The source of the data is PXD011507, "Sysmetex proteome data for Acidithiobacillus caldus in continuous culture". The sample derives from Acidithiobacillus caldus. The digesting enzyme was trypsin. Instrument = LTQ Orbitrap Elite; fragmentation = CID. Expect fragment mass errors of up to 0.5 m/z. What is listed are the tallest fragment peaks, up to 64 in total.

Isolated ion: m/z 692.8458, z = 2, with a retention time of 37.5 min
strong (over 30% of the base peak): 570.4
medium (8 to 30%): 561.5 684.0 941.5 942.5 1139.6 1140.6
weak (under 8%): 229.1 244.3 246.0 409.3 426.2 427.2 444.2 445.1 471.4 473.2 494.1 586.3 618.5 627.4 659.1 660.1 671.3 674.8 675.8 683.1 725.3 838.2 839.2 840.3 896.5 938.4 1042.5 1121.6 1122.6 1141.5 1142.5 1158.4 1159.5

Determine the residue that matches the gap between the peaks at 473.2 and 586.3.
The two peaks differ by 113.1; this matches leucine or isoleucine (L/I), residue mass 113.1.

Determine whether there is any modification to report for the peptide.
No modifications to list.

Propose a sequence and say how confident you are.
1. MNPTPEELTQPK - 0.99

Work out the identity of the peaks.
570.4: y10++
684.0: precursor-H2O++
941.5: y8
1139.6: y10
561.5: y10-H2O++
1140.6: y10 isotope
942.5: y8 isotope
471.4: y8++
627.4: y11++
246.0: b2
444.2: b4
244.3: y2
427.2: b4-NH3
1141.5: b10
426.2: b4-H2O
586.3: y5
473.2: y4
1142.5: b10 isotope

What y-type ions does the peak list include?
y2, y4, y5, y8, y10 and y11.

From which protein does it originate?
Uncharacterized protein (BAE27_01000, A0A1E7YRZ1), residues 36 to 47.

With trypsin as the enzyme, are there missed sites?
None were missed.

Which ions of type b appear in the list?
b2, b4 and b10.